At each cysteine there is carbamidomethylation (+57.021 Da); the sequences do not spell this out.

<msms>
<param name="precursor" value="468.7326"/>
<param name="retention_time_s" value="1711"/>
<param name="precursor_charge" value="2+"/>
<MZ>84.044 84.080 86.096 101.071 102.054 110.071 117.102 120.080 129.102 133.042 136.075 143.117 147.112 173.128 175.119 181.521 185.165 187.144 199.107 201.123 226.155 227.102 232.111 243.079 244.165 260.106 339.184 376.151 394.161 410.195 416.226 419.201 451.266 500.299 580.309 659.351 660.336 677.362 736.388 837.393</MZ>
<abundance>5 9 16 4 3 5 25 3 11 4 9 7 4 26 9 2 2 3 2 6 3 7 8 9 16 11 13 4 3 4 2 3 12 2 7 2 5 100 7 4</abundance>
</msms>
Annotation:
m/z 84.044: imm(E-H2O)
m/z 86.096: imm(L/I)
m/z 102.054: imm(E)
m/z 133.042: imm(C(cam))
m/z 136.075: imm(Y)
m/z 175.119: y(1)
m/z 199.107: internal-PE-CO
m/z 227.102: internal-PE
m/z 232.111: a(2)
m/z 260.106: b(2)
m/z 339.184: y(5)^2
m/z 410.195: y(6)-H2O^2
m/z 419.201: y(6)^2
m/z 451.266: y(3)
m/z 580.309: y(4)
m/z 659.351: y(5)-H2O
m/z 660.336: y(5)-NH3
m/z 677.362: y(5)
m/z 837.393: y(6)
Best match: VCPELYR
Chance of being right: 0.99
Molecular formula: C41H65N11O12S; Share of listed intensity explained: 59%; Protein match: RSC6/BAF60A-like with A SWIB domain, related protein (TGME49_248120, S8G9L3); Position in protein: 100-106; Order taken from the database: L5-Y6

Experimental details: This one is from Toxoplasma gondii ME49. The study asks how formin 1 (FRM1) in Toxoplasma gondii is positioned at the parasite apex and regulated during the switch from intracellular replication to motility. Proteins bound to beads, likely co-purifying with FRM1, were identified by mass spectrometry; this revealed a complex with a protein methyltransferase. The sample: strain: ME49; extract: in-gel tryptic digest. Protein digestion was performed with trypsin. These spectra were measured on Orbitrap Eclipse.